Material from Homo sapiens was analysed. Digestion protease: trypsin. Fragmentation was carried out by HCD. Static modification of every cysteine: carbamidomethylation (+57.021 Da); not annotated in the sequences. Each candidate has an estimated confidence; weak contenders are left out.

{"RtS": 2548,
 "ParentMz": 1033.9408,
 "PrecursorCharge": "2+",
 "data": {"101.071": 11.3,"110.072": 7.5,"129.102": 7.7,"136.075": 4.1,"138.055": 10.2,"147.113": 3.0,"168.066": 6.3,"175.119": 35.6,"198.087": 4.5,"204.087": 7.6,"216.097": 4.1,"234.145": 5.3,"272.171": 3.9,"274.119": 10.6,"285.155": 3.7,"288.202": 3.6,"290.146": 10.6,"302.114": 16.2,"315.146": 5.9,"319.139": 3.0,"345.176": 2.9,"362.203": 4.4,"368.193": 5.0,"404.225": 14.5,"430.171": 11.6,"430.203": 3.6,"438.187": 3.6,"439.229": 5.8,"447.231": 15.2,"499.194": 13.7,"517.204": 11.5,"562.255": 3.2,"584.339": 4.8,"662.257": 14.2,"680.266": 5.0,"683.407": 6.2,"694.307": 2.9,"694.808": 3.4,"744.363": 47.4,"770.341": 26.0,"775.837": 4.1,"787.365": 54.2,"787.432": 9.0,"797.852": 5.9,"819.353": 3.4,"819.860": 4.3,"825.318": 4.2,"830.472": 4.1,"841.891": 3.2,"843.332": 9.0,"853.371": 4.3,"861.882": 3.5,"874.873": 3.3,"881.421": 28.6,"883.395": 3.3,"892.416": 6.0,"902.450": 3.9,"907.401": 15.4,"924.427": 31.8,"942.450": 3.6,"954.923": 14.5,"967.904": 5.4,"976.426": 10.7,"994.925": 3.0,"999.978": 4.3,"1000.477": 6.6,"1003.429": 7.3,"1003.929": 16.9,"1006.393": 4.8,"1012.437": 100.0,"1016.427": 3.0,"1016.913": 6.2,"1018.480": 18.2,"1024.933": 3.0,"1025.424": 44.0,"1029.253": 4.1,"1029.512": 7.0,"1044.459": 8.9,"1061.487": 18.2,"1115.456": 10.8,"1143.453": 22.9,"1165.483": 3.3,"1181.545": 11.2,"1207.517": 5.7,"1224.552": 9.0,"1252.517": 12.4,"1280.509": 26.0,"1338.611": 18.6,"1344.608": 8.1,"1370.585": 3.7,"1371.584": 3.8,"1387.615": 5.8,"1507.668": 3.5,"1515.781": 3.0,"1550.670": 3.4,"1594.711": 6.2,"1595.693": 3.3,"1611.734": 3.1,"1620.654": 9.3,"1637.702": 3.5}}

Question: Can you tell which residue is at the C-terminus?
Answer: R (arginine).

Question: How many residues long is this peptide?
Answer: 15 residues in total.

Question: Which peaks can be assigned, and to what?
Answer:
- y1 +R, 175.119
- y2 +D, 290.146
- y3 +R[Deamidated], 447.231
- y4 +D, 562.255
- y6 +PQ, 787.365
- y7 +H, 924.427
- y8 +H, 1061.487
- y9 +Y, 1224.552
- y10 +Y, 1387.615
- y10²⁺, 694.307
- y11 +Y, 1550.670
- y11²⁺, 775.837
- y12 +S, 1637.702
- y12²⁺, 819.353
- y13²⁺ +Q, 883.395
- y14²⁺ +W, 976.426
- b2 +DW, 302.114
- b3 +Q, 430.171
- b4 +S, 517.204
- b5 +Y, 680.266
- b6 +Y, 843.332
- b7 +Y, 1006.393
- b8 +H, 1143.453
- b9 +H, 1280.509
- b12 +PQD, 1620.654
- y3-NH3, 430.203
- y6-NH3, 770.341
- y7-NH3, 907.401
- y8-NH3, 1044.459
- y9-NH3, 1207.517
- y10-NH3, 1370.585
- y13-NH3²⁺, 874.873
- y14-NH3²⁺, 967.904
- b4-H2O, 499.194
- b5-H2O, 662.257
- b6-H2O, 825.318
- a2, 274.119
- a8, 1115.456
- a9, 1252.517
- p-H2O²⁺, 1024.933
- p-NH3²⁺, 1025.424
- QS-H2O internal, 198.087
- QS internal, 216.097
- WQ internal, 315.146
- YHH internal, 438.187
- immonium Q, 101.071
- immonium H, 110.072
- immonium Y, 136.075
- y10²⁺ iso1, 694.808
- y12²⁺ iso1, 819.860
- y10-NH3 iso1, 1371.584

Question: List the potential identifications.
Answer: DWQSYYYHHPQDR[Deamidated]DR, probability 98%

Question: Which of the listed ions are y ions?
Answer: y1, y2, y3, y4, y6, y7, y8, y9, y10, y11, y12, y13 and y14.